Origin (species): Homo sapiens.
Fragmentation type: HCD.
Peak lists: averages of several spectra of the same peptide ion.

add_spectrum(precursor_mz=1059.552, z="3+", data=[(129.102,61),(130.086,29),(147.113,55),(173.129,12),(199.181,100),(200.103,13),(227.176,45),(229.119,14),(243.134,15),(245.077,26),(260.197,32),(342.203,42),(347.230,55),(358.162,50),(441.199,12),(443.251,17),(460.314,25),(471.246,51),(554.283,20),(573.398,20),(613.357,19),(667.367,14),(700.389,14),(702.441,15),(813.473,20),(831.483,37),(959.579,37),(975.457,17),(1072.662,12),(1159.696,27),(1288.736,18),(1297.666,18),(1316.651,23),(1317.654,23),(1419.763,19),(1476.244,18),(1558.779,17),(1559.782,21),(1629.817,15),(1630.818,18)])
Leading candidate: ILDELTLC[+57.0215]RSDLEAQMESLKEELLSLK [confident, 99%]
Modifications: carbamidomethylation on C8; Elemental formula: C136H234N34O48S2; Monoisotopic mass: 3175.6356 Da; Source protein: Keratin, type I cuticular Ha3-II (KRT33B, Q14525); Position in protein: 165-191; Order not fixed by the main ion series: L5-D11, L12-E13, Q15-M16
Explained peaks: 129.102 [y1-H2O] | 130.086 [y1-NH3] | 147.113 [y1] | 199.181 [a2] | 200.103 [int(AQ)] | 227.176 [b2] | 229.119 [int(LD)] | 243.134 [int(EL)] | 245.077 [int(DE)] | 260.197 [y2] | 342.203 [b3] | 347.230 [y3] | 358.162 [int(LDE)] | 443.251 [a4] | 460.314 [y4] | 471.246 [b4] | 573.398 [y5] | 667.367 [b6-H2O] | 702.441 [y6] | 813.473 [y7-H2O] | 831.483 [y7] | 959.579 [y8] | 1072.662 [y9] | 1159.696 [y10] | 1288.736 [y11] | 1316.651 [b11] | 1317.654 [b11 13C] | 1558.779 [b13] | 1559.782 [b13 13C] | 1629.817 [b14] | 1630.818 [b14 13C]